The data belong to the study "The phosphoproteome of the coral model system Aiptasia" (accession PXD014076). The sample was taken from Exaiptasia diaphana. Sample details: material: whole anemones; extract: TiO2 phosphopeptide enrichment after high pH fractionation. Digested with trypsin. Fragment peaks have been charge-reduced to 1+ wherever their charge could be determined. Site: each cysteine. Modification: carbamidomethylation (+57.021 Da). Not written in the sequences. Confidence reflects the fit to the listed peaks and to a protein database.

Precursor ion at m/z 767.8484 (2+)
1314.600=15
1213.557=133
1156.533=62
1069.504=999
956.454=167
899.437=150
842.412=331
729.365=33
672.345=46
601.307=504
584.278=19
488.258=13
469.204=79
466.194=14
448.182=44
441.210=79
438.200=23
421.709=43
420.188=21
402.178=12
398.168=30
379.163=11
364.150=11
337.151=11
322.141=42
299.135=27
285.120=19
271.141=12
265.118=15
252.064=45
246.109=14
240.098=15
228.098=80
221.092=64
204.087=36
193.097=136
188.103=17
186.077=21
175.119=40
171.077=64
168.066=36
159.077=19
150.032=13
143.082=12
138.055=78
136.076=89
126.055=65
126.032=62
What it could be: {"GYTGSP[+15.9949]GGP[+15.9949]GAP[+15.9949]GGAGAR": 0.90}
Formula: C62H95N21O25
Error: +0.9 ppm
Explained intensity: 86%
Organism: Exaiptasia diaphana
Measured neutral mass: 1533.682 Da
Residues the ladder does not order: G1-Y2, G13-A17
Annotation:
175.12  y1
488.26  y6
601.31  y7
672.35  y8
729.37  y9
842.41  y10
421.71  y10²⁺
899.44  y11
956.45  y12
1069.50  y13
1156.53  y14
1213.56  y15
1314.60  y16
221.09  b2
322.14  b3
379.16  b4
466.19  b5
584.28  y7-NH3
448.18  b5-H2O
193.10  a2
438.20  a5
143.08  internal P[+15.9949]G-CO
159.08  internal TG
171.08  internal P[+15.9949]G
228.10  internal P[+15.9949]GG
246.11  internal TGS
265.12  internal YT
285.12  internal GGP[+15.9949]G
299.14  internal GP[+15.9949]GA
398.17  internal P[+15.9949]GGP[+15.9949]G
469.20  internal P[+15.9949]GGP[+15.9949]GA
136.08  imm. Y